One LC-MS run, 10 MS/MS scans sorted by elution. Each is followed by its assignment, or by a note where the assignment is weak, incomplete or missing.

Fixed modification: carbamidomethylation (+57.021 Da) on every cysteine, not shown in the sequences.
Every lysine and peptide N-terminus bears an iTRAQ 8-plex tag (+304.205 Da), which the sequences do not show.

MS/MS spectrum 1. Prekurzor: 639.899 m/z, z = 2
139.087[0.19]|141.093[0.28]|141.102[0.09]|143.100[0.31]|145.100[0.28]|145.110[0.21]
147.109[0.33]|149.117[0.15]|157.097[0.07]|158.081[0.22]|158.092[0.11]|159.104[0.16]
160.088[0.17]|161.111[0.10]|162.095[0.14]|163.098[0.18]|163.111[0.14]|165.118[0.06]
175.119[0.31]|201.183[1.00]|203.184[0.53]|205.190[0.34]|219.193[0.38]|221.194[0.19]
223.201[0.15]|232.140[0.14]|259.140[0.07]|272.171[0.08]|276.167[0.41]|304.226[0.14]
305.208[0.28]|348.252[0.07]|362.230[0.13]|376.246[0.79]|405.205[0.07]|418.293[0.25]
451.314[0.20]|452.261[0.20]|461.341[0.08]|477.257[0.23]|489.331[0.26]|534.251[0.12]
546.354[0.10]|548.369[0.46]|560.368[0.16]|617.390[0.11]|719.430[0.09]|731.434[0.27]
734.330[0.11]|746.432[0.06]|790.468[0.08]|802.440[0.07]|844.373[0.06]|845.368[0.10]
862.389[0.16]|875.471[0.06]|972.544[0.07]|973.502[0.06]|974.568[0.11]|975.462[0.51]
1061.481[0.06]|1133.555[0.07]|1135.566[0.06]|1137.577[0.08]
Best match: ALAGNPK 85%
Neutral mass: 1277.783 Da
Peaks accounted for:
y1 +K 451.314
y2 +P 548.369
y4 +GN 719.430
y5 +A 790.468
b1 +A 376.246
b2 +L 489.331
b3 +A 560.368
b4 +G 617.390
b5 +N 731.434
a1 348.252
a2 461.341
intact tag 305.208

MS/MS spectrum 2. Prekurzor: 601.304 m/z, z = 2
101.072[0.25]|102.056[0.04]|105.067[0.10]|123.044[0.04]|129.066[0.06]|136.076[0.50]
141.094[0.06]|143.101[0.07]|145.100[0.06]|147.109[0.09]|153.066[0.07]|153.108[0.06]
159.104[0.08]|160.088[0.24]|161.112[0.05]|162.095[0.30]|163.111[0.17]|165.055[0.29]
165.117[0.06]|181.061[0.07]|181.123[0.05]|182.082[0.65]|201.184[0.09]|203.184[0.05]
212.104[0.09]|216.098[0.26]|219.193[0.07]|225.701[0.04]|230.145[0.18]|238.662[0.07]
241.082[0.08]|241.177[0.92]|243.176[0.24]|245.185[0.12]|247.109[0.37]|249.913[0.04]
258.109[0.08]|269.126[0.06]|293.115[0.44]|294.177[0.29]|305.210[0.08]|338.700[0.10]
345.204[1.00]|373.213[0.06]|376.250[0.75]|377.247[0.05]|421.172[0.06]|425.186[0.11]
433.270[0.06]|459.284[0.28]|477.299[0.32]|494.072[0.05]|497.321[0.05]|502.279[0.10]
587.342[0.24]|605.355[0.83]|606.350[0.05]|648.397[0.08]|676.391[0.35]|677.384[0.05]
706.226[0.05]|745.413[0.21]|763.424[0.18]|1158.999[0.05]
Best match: ATQASQEY 90%
Species: Homo sapiens
Neutral mass: 1200.593 Da
Peaks accounted for:
y1 +Y 182.082
b1 +A 376.250
b2 +T 477.299
b3 +Q 605.355
b4 +A 676.391
b5 +S 763.424
y2-H2O 293.115
y3-H2O 421.172
b2-H2O 459.284
b3-H2O 587.342
b5-H2O 745.413
a4 648.397
int SQ 216.098
int QE 258.109
Imm-Q 101.072
Imm-E 102.056
Imm-Y 136.076
intact tag 305.210

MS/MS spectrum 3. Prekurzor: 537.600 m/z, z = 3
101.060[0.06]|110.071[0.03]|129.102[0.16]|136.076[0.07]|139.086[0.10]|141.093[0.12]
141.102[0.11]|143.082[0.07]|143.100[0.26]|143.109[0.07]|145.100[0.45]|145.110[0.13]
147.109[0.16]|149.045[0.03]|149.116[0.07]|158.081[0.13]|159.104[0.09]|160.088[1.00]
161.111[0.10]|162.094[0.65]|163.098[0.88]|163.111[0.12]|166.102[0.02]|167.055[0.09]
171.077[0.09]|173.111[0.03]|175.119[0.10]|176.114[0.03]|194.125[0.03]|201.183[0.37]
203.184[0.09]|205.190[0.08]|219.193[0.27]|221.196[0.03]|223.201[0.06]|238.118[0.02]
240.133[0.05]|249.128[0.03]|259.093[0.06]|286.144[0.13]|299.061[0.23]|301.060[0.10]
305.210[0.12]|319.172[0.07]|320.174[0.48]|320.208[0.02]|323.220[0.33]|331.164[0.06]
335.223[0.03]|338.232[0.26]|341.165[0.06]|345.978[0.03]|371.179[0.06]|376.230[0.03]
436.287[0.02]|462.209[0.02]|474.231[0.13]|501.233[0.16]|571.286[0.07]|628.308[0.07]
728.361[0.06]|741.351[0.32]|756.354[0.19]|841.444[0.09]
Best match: not identified
Neutral mass: 1609.778 Da

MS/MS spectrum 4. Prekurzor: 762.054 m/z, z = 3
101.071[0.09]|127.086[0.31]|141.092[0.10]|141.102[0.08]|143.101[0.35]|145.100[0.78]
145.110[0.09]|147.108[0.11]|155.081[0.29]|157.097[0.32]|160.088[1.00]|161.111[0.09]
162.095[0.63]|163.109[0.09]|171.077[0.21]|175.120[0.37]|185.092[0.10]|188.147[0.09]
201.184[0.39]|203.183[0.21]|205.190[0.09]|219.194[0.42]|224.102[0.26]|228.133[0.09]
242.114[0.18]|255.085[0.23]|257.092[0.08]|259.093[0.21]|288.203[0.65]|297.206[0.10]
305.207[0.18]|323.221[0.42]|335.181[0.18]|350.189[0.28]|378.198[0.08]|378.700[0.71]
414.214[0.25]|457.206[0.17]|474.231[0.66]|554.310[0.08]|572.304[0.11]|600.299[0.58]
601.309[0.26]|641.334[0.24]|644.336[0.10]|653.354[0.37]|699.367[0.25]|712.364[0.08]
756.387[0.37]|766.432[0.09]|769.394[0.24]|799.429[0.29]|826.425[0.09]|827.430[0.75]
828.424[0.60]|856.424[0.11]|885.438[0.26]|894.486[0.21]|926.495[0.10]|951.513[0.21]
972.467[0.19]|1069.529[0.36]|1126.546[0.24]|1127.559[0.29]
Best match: no reliable match
Neutral mass: 2283.140 Da

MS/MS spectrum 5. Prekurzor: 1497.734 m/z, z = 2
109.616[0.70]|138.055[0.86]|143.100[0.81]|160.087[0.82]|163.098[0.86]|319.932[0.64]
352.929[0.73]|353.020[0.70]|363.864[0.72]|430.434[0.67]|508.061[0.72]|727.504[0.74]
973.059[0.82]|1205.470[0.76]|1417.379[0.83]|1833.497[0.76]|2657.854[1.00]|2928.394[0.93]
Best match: unknown
Neutral mass: 2993.453 Da

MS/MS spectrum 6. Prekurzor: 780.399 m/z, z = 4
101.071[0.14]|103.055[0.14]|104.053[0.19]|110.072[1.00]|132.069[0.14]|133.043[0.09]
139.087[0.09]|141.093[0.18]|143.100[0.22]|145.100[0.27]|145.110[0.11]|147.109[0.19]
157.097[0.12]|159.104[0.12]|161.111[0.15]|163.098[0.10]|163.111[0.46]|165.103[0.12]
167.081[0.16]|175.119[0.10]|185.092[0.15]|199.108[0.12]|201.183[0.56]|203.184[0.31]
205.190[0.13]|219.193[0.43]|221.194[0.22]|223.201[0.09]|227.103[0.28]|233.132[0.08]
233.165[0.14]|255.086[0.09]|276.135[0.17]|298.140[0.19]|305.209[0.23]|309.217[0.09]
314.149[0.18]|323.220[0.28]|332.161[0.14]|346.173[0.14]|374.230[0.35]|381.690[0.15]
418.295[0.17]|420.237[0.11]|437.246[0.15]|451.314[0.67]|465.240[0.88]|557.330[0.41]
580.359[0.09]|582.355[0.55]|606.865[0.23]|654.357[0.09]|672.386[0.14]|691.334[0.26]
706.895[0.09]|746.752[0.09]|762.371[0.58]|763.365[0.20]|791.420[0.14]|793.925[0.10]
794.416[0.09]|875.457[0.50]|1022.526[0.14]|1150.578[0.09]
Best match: no confident match
Neutral mass: 3117.567 Da

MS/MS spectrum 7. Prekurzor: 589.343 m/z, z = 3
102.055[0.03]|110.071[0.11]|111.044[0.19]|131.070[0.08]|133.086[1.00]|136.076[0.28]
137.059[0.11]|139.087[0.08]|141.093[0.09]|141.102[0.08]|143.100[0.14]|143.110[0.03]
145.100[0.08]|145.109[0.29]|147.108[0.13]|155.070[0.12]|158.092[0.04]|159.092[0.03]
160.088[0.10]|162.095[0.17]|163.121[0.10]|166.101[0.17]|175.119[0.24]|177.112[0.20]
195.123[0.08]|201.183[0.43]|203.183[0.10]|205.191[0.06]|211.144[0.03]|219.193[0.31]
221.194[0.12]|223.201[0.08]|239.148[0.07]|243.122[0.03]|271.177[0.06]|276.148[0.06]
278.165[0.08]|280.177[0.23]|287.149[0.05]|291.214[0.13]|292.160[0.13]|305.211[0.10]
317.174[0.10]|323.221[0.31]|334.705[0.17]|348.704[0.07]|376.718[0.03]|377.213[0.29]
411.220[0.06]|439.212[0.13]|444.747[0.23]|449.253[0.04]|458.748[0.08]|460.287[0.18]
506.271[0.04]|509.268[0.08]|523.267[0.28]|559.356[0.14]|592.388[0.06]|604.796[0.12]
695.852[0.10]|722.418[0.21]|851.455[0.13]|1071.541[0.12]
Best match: no peptide assigned
Neutral mass: 1765.007 Da

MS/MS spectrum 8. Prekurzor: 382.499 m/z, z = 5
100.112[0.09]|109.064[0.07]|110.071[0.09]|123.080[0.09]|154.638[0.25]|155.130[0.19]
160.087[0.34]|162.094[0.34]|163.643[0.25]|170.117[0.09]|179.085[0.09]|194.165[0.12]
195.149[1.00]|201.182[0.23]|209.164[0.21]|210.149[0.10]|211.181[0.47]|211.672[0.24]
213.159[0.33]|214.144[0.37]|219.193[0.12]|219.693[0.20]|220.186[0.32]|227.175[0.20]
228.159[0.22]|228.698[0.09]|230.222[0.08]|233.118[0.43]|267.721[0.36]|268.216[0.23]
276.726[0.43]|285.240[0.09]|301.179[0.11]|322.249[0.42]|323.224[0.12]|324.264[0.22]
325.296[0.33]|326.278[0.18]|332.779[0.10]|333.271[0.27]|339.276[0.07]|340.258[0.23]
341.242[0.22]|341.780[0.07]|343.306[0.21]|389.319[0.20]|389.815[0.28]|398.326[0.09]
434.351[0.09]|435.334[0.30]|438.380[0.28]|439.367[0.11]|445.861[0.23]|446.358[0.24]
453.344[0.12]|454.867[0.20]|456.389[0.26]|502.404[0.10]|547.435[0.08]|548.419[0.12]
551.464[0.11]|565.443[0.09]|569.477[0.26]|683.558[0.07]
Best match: unknown
Neutral mass: 1907.459 Da

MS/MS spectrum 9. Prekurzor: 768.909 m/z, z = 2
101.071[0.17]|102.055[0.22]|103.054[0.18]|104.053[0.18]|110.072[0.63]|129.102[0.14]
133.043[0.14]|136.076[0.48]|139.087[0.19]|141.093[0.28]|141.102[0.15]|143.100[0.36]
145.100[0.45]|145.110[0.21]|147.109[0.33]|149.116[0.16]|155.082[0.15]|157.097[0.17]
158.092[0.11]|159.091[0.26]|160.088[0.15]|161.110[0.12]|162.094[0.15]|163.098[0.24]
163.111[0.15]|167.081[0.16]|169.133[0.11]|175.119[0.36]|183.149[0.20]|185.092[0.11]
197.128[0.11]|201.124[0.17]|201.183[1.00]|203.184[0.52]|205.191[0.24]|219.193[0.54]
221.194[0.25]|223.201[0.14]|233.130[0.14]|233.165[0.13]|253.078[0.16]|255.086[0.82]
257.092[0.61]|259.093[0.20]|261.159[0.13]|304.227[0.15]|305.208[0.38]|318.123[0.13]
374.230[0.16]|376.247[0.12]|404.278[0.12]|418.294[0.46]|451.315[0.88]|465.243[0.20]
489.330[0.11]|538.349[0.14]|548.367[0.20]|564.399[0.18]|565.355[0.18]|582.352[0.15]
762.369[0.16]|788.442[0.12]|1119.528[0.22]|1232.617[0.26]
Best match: LFIFETFCR 35%
Neutral mass: 1535.803 Da
Peaks accounted for:
y1 +R 175.119
y8 1119.528
b1 +L 418.294
b2 +F 565.355
y1-NH3 158.092
y2-NH3 318.123
Imm-E 102.055
Imm-C(cam) 133.043

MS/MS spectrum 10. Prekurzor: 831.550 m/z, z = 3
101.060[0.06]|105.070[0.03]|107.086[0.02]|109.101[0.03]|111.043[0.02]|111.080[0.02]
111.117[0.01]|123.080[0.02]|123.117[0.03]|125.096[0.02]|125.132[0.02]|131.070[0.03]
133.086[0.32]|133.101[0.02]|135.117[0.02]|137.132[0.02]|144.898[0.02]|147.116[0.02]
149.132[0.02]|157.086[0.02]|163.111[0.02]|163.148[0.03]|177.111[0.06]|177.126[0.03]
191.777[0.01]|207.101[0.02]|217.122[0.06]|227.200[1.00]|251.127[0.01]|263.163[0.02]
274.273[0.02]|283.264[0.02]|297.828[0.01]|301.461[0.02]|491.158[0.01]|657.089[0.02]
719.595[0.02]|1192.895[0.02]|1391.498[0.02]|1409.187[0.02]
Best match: no reliable match
Neutral mass: 2491.628 Da

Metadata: The sample was taken from Homo sapiens. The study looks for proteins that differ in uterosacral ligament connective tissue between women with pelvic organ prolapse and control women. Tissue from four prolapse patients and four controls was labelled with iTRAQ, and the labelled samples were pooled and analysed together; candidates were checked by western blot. Experimental condition: material: uterosacral ligament connective tissue. The peptides come from proteins digested with trypsin. The experiment used Q Exactive as its mass spectrometer.